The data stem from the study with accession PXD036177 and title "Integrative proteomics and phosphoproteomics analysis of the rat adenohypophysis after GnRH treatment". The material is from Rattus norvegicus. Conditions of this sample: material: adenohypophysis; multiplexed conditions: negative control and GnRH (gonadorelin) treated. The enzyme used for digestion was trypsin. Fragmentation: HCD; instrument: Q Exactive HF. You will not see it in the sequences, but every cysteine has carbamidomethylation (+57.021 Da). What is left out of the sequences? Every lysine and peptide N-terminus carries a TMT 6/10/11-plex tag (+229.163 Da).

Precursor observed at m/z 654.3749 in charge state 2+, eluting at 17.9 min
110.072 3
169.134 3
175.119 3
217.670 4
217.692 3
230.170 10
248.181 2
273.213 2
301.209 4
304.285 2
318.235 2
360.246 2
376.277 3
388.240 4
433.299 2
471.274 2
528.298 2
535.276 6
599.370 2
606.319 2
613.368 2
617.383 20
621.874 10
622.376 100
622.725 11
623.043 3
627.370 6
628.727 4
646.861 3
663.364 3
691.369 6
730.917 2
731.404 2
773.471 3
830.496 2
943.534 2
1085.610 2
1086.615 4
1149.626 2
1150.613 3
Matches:
1. ASM(+15.99)GVPSGK, probability 0.99
Modified residues: oxidation on M3; Molecular formula: C50[13C]8H100N12[15N]2O17S; Mass error: +2.4 ppm; Bond coverage: 6 of 8; Measured neutral mass: 1306.735 Da; Order not shown by the fragments: G4-V5, P6-S7
Assignments:
376.277 → y_1
433.299 → y_2
617.383 → y_4
773.471 → y_6
301.209 → b_1
388.240 → b_2
535.276 → b_3
691.369 → b_5
599.370 → y_4-H2O
471.274 → b_3-CH4SO
528.298 → b_4-CH4SO
627.370 → b_5-CH4SO
273.213 → a_1
360.246 → a_2
622.376 → p-CH4SO++
230.170 → intact tag